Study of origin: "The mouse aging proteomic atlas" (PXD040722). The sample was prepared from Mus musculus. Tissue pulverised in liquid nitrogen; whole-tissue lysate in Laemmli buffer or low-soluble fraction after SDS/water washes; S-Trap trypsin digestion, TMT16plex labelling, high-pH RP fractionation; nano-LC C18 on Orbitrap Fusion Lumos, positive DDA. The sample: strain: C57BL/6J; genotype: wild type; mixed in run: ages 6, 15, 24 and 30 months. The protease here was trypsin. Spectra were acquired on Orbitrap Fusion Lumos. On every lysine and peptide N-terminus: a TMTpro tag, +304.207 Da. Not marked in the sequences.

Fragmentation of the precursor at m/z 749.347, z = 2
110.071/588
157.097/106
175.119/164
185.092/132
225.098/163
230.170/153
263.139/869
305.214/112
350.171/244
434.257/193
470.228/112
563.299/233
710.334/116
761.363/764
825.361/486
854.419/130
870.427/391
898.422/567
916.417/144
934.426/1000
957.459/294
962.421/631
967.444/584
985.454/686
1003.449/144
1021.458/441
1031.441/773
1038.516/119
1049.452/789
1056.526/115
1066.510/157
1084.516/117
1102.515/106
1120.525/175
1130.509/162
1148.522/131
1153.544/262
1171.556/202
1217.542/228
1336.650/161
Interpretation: EEM(+15.99)DHSVSPF
Estimated probability: 99%
PTMs: oxidation on M3; Chemical formula: C58[13C]7H97N13[15N]2O23S; Monoisotopic mass: 1496.6778 Da; Intensity explained: 77%; Protein: Sulfotransferase 1 family member D1 (Sult1d1, Q3UZZ6); Measured neutral mass: 1496.679 Da; Peptide ends: one end was not made by the enzyme; Stretches of unproven order: P9-F10
Ion assignments: 110.071 = imm H; 157.097 = SP-CO internal; 185.092 = SP internal; 225.098 = HS internal; 263.139 = y2; 305.214 = cleaved tag; 350.171 = y3; 434.257 = b1; 563.299 = b2; 710.334 = b3; 761.363 = b4-CH4SO; 825.361 = b4; 898.422 = b5-CH4SO; 934.426 = a5; 962.421 = b5; 985.454 = b6-CH4SO; 1021.458 = a6; 1031.441 = b6-H2O; 1049.452 = b6; 1084.516 = b7-CH4SO; 1120.525 = a7; 1130.509 = b7-H2O; 1148.522 = b7; 1171.556 = b8-CH4SO; 1217.542 = b8-H2O